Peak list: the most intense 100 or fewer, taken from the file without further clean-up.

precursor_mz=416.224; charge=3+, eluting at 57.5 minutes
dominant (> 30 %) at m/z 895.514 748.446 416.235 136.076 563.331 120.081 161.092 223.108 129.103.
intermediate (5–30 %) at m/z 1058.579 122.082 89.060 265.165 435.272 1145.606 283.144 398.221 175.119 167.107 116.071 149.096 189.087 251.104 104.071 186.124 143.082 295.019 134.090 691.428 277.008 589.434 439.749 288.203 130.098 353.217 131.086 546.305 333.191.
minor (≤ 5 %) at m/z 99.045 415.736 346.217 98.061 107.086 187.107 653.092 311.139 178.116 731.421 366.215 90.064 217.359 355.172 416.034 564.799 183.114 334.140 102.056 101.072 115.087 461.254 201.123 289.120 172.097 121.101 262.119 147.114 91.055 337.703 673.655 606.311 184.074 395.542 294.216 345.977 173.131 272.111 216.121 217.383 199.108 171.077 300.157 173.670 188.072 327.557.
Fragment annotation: imm Q = 101.072, imm F = 120.081, imm Y = 136.076, a2 = 161.092, b2-H2O = 171.077, y1 = 175.119, internal GK = 186.124, b2 = 189.087, internal SY-CO = 223.108, internal SY = 251.104, internal YF-CO = 283.144, y2 = 288.203, internal YF = 311.139, internal FGK = 333.191, b3-H2O = 334.140, y5-NH3++ = 337.703, y5++ = 346.217, y6-NH3++ = 366.215, y3 = 435.272, y7-NH3++ = 439.749, internal FGKQ = 461.254, y4-NH3 = 546.305, y4 = 563.331, y9-NH3++ = 564.799, y5 = 691.428, y6-NH3 = 731.421, y6 = 748.446, y7 = 895.514, y8 = 1058.579, y9 = 1145.606
Match: TSYFGKQFLR
Confidence: 99%
Elemental formula: C59H87N15O15
Matched intensity: 60%
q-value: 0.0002
Observed mass: 1245.650 Da

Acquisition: The sample under study is from Homo sapiens. Recorded for this sample: extract: MHC class I immunoprecipitated peptides. Was there a digestion step? No, the peptides were measured without protease treatment. Instrument | orbitrap.